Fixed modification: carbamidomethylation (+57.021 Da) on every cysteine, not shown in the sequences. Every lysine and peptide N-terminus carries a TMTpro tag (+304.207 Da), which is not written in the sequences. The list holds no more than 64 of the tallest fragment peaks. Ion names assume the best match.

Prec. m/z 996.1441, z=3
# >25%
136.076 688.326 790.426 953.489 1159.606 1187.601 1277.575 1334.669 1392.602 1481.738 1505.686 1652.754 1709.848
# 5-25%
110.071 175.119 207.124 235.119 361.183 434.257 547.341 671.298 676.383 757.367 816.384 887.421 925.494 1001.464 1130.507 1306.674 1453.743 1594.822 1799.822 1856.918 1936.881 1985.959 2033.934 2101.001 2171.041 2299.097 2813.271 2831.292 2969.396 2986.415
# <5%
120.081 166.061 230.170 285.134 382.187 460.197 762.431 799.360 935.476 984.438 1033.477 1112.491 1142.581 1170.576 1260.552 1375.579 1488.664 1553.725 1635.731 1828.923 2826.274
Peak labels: 175.119 [y1 +R]; 361.183 [y3 +GE]; 688.326 [y6 +PTE]; 816.384 [y7 +Q]; 887.421 [y8 +A]; 1001.464 [y9 +N]; 1130.507 [y10 +E]; 1277.575 [y11 +F]; 1392.602 [y12 +D]; 1505.686 [y13 +L]; 1652.754 [y14 +F]; 1799.822 [y15 +F]; 1936.881 [y16 +H]; 2033.934 [y17 +P]; 434.257 [b1 +E]; 547.341 [b2 +I]; 676.383 [b3 +E]; 790.426 [b4 +N]; 953.489 [b5 +Y]; 1187.601 [b7 +PH]; 1334.669 [b8 +F]; 1481.738 [b9 +F]; 1594.822 [b10 +L]; 1709.848 [b11 +D]; 1856.918 [b12 +F]; 1985.959 [b13 +E]; 2171.041 [b15 +NA]; 2299.097 [b16 +Q]; 671.298 [y6-17]; 799.360 [y7-17]; 984.438 [y9-17]; 1112.491 [y10-18]; 1260.552 [y11-17]; 1375.579 [y12-17]; 1488.664 [y13-17]; 1635.731 [y14-17]; 935.476 [b5-18]; 1170.576 [b7-17]; 762.431 [a4]; 925.494 [a5]; 1159.606 [a7]; 1306.674 [a8]; 1453.743 [a9]; 1828.923 [a12]; 2986.415 [prec]; 207.124 [internal PH-28]; 235.119 [internal PH]; 285.134 [internal HF]; 382.187 [internal PHF]; 757.367 [internal PHFFLD]; 110.071 [imm H]; 120.081 [imm F]; 136.076 [imm Y]
Best hit: EIENYPHFFLDFENAQPTEGER, probability 0.99
Mods: only the fixed ones
Monoisotopic mass: 2985.4106 Da
Error: -0.0 ppm
Intensity explained: 94%
Backbone bonds with an ion: 18 of 21
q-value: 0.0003
Protein: CYFIP related Rac1 interactor A (Cyria, A6HAQ2)
Position in protein: 11-32
Protein's organism: Rattus norvegicus
Measured neutral mass: 2985.410 Da

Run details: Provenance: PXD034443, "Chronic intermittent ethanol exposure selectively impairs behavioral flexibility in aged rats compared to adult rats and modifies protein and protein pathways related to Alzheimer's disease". The origin of the sample is Rattus norvegicus. Experimental condition: material: hippocampus; time: young adult (8 weeks old at start); tmt mix: ethanol gavage and water gavage rats; fraction: 18. The digest was prepared with trypsin. The data come from Q Exactive HF.